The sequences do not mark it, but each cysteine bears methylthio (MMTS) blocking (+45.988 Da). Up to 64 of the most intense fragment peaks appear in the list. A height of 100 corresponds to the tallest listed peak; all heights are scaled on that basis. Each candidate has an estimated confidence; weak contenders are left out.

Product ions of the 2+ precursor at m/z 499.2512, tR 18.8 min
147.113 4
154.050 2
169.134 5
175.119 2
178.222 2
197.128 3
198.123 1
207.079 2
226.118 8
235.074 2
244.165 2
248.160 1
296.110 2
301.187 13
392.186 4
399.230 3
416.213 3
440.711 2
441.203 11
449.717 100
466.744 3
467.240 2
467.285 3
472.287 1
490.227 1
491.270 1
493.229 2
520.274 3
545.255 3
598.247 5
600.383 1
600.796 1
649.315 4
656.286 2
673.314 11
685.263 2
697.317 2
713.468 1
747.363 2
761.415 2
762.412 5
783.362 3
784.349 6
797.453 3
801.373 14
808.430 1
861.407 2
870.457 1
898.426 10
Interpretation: VPQQEDGPK
P(correct): 99%
Formula: C42H68N12O16 | Calculated monoisotopic mass: 996.4876 Da | Error: +0.2 ppm | Protein match: General transcription factor IIF subunit 1 (Gtf2f1, Q3THK3) | Position in protein: 291-299 | Species: Mus musculus | Neutral mass: 996.488 Da
Interpreted peaks: y1 147.113; a2 169.134; b2 197.128; internal-PQ-CO 198.123; internal-PQ 226.118; y2 244.165; y3 301.187; y7-H2O++ 392.186; y4 416.213; y8-H2O++ 440.711; y8-NH3++ 441.203; y8++ 449.717; y5 545.255; internal-PQQED 598.247; y6-NH3 656.286; y6 673.314; b6 697.317; y7-H2O 783.362; y7-NH3 784.349; y7 801.373; y8 898.426

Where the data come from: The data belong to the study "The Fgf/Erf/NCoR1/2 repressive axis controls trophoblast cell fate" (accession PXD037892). Sample organism: Mus musculus. The protein sample was treated with trypsin for digestion. Acquired with HCD fragmentation.